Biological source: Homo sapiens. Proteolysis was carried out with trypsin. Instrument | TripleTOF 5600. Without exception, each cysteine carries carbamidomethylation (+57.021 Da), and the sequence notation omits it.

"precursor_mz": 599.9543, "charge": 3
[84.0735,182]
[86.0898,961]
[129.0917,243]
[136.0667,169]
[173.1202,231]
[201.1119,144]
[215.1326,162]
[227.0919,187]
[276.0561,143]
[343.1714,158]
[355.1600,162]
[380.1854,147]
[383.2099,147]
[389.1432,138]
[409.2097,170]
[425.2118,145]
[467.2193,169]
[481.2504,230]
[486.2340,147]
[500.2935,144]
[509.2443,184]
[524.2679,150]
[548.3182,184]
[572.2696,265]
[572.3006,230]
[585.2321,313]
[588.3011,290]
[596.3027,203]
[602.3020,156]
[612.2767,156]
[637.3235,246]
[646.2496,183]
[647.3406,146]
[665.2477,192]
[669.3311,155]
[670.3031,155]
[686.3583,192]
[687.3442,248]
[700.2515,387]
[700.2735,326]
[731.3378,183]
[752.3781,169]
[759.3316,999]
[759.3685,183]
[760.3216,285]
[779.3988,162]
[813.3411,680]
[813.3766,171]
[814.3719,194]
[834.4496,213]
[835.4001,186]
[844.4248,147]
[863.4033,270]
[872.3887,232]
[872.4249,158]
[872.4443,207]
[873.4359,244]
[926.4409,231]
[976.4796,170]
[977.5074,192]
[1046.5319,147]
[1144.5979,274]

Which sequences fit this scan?
HLESYEILLDCYDK - almost certain

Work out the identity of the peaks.
380.1854 is b3; 467.2193 is b4; 585.2321 is y4; 612.2767 is b5-H2O; 700.2515 is y5; 731.3378 is a6; 759.3316 is b6; 813.3411 is y6; 872.4249 is b7; 926.4409 is y7

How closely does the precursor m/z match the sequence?
The theoretical m/z is 599.9503, which gives an error of +6.6 ppm.

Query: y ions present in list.
y4, y5, y6 and y7.

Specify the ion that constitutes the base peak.
That peak, m/z 759.3316, is b6: the first 6 residues (HLESYE), charge 1+.